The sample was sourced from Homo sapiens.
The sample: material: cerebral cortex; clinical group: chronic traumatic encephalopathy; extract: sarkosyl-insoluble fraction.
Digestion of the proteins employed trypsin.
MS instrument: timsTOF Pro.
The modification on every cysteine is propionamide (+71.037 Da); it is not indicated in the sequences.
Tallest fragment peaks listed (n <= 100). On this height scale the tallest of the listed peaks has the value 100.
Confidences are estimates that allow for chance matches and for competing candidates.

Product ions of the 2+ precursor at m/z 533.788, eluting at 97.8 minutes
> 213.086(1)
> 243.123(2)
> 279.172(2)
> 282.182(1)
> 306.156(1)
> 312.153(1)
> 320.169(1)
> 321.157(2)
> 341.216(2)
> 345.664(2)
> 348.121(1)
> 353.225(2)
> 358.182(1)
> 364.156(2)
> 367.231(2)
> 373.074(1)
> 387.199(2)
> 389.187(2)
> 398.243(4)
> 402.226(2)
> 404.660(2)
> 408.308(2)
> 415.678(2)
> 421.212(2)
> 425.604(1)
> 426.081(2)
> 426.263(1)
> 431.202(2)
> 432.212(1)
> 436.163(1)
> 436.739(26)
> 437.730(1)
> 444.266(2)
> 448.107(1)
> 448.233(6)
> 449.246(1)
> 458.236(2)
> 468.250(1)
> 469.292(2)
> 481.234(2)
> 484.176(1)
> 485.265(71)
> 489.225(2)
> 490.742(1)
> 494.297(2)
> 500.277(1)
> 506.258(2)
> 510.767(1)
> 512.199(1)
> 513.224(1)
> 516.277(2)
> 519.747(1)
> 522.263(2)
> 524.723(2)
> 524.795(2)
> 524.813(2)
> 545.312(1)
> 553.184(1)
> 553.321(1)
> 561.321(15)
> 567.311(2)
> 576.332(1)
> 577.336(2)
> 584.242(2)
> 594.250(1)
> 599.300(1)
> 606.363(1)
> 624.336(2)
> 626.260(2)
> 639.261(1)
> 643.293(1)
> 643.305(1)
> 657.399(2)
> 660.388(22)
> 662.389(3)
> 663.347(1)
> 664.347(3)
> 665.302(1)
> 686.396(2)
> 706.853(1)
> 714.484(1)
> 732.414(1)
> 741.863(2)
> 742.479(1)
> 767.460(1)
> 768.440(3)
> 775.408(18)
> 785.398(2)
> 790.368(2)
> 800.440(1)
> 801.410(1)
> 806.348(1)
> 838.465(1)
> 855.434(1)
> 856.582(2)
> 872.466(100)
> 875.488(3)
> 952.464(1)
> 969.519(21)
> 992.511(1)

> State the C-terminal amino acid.
R, arginine.

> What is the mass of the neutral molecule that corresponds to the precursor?
1065.561 Da, from (m/z − 1.00728) × 2.

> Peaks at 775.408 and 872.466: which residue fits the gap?
Observed 97.058, residue mass 97.053, matched to proline (P).

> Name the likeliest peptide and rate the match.
PPPDVICVR (near certain)

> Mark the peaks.
  448.233 y3
  561.321 y4
  660.388 y5
  775.408 y6
  872.466 y7
  436.739 y7(2+)
  969.519 y8
  485.265 y8(2+)
  506.258 b5
  431.202 y3-NH3
  855.434 y7-NH3
  389.187 b4-H2O
  213.086 int PD
  312.153 int PDV

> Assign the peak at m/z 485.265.
The peak at m/z 485.265 is assigned to y8(2+), which represents the last 8 residues (PPDVICVR), charge 2+.